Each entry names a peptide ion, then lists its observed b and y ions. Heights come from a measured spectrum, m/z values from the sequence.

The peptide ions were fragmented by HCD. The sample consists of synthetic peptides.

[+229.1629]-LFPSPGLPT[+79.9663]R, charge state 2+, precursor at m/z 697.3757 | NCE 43
• 175.12:26 y1+
• 343.25:100 b1+
• 490.32:63 b2+
• 587.38:2 b3+
• 674.41:19 b4+
• 828.48:23 b6+
• 941.57:8 b7+

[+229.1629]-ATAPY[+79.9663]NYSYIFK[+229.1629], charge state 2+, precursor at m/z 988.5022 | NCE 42
• 301.21:65 b1+
• 376.28:46 y1+
• 402.26:100 b2+
• 473.29:70 b3+
• 523.34:51 y2+
• 570.34:3 b4+
• 636.43:19 y3+
• 799.49:12 y4+
• 813.37:3 b5+
• 886.52:11 y5+
• 927.42:7 b6+
• 1049.59:5 y6+
• 1090.48:2 b7+
• 1163.63:2 y7+
• 1503.71:2 y9+

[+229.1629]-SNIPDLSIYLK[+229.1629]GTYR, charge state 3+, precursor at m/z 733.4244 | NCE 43
• 175.12:32 y1+
• 317.20:28 b1+
• 338.18:5 y2+
• 427.26:3 y5++
• 431.25:100 b2+
• 439.23:3 y3+
• 483.80:2 y6++
• 496.25:11 y4+
• 544.33:54 b3+
• 565.33:3 y7++
• 621.87:2 y8++
• 641.38:1 b4+
• 665.39:3 y9++
• 721.93:10 y10++
• 756.41:39 b5+
• 827.97:9 y12++
• 853.51:3 y5+
• 869.49:5 b6+
• 956.53:10 b7+
• 966.59:5 y6+
• 1012.58:1 b14++
• 1069.61:5 b8+
• 1129.66:6 y7+
• 1232.67:1 b9+
• 1242.74:2 y8+
• 1329.77:3 y9+
• 1442.86:2 y10+
• 1654.94:4 y12+

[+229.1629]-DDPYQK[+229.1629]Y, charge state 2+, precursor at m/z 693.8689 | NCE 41
• 182.08:2 y1+
• 345.20:33 b1+
• 460.22:100 b2+
• 539.34:20 y2+
• 557.28:7 b3+
• 603.33:5 b6++
• 667.40:12 y3+
• 720.34:12 b4+
• 830.46:5 y4+
• 848.40:13 b5+
• 927.51:50 y5+
• 1042.54:5 y6+

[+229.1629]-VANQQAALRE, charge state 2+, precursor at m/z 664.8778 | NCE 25
• 304.16:11 y2+
• 329.24:100 b1+
• 400.28:27 b2+
• 417.25:11 y3+
• 488.28:9 y4+
• 514.32:17 b3+
• 559.32:11 y5+
• 591.35:99 b9++
• 642.38:23 b4+
• 687.38:13 y6+
• 841.47:13 b6+
• 912.51:15 b7+
• 929.48:12 y8+
• 1000.52:37 y9+
• 1025.59:8 b8+

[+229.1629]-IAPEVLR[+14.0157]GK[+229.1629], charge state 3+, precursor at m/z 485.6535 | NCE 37
• 302.21:5 y3++
• 343.25:47 b1+
• 358.75:3 y4++
• 376.28:13 y1+
• 408.29:38 y5++
• 414.29:66 b2+
• 433.30:100 y2+
• 511.34:2 b3+
• 511.83:3 b7++
• 521.33:26 y7++
• 556.85:41 y8++
• 640.39:81 b4+
• 739.46:35 b5+
• 852.54:10 b6+
• 1041.66:8 y7+
• 1112.70:4 y8+

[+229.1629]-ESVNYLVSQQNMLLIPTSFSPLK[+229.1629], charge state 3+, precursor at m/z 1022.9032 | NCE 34
• 376.28:13 y1+
• 446.24:2 b2+
• 545.31:3 b3+
• 553.33:11 y8++
• 586.41:37 y3+
• 609.87:2 y9++
• 659.36:9 b4+
• 673.44:17 y4+
• 820.51:7 y5+
• 822.42:19 b5+
• 907.55:8 y6+
• 935.50:28 b6+
• 1008.59:3 y7+
• 1034.57:61 b7+
• 1105.65:100 y8+
• 1121.60:10 b8+
• 1218.73:11 y9+
• 1249.66:7 b9+
• 1331.81:5 y10+
• 1377.72:4 b10+

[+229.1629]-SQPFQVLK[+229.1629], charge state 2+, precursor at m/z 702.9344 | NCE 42
• 317.20:71 b1+
• 376.28:100 y1+
• 445.26:73 b2+
• 489.36:53 y2+
• 542.31:5 b3+
• 588.43:21 y3+
• 689.38:18 b4+
• 716.49:10 y4+
• 817.44:33 b5+
• 863.56:6 y5+
• 916.51:13 b6+
• 960.61:22 y6+

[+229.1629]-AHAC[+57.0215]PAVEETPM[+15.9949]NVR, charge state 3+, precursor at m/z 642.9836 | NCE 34
• 175.12:5 y1+
• 219.64:7 b2++
• 255.16:6 b3++
• 274.19:2 y2+
• 301.21:4 b1+
• 316.66:13 y5++
• 335.17:87 b4++
• 367.19:2 y6++
• 383.70:26 b5++
• 388.23:3 y3+
• 419.22:100 b6++
• 438.27:20 b2+
• 468.75:17 b7++
• 509.30:29 b3+
• 533.27:13 b8++
• 535.27:1 y4+
• 597.79:8 b9++
• 629.81:6 y11++
• 632.32:30 y5+
• 648.32:1 b10++
• 669.33:61 b4+
• 733.37:17 y6+
• 837.42:11 b6+
• 862.41:19 y7+
• 936.49:6 b7+
• 991.45:32 y8+
• 1065.53:2 b8+
• 1090.52:14 y9+
• 1161.56:4 y10+
• 1258.61:6 y11+

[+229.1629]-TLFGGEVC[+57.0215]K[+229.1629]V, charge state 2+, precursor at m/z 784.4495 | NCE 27
• 331.22:79 b1+
• 444.30:100 b2+
• 475.34:19 y2+
• 591.37:78 b3+
• 635.37:36 y3+
• 648.39:20 b4+
• 705.41:12 b5+
• 725.91:100 b9++
• 734.44:44 y4+
• 834.46:38 b6+
• 863.49:10 y5+
• 920.51:20 y6+
• 933.52:20 b7+
• 977.53:71 y7+
• 1093.55:9 b8+
• 1124.60:53 y8+
• 1237.68:33 y9+

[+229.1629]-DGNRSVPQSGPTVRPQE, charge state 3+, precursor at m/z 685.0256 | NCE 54
• 148.06:8 y1+
• 276.12:19 y2+
• 336.68:54 b4++
• 345.20:100 b1+
• 365.20:9 y6++
• 373.17:55 y3+
• 380.20:28 b5++
• 402.22:57 b2+
• 429.74:33 b6++
• 442.24:4 y8++
• 478.26:7 b7++
• 516.26:60 b3+
• 529.27:11 y4+
• 542.29:18 b8++
• 585.81:14 b9++
• 614.32:21 b10++
• 628.34:23 y5+
• 662.84:4 b11++
• 672.36:10 b4+
• 713.37:6 b12++
• 729.39:6 y6+
• 759.39:4 b5+
• 826.44:6 y7+
• 858.46:3 b6+
• 883.46:11 y8+
• 970.50:11 y9+
• 1195.61:7 y11+